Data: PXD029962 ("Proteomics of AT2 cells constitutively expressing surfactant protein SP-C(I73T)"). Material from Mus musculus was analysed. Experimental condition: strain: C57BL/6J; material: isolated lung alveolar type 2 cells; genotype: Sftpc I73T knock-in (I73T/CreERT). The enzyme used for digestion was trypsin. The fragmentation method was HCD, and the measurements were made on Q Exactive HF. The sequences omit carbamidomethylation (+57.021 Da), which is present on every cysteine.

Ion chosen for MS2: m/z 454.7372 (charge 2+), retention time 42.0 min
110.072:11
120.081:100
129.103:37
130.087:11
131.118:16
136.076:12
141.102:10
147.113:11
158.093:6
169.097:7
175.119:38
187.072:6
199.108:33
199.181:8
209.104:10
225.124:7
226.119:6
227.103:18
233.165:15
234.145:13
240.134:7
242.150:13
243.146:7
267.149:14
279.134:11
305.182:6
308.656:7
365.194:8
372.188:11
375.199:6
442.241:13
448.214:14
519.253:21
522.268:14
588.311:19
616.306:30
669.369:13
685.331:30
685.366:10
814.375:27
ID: KNFENTR
Confidence in the match: moderate
Precursor neutral mass: 907.460 Da
Explained peaks: imm F (120.081); y_1-NH3 (158.093); y_1 (175.119); b_2-NH3 (226.119); b_2 (243.146); b_4 (519.253)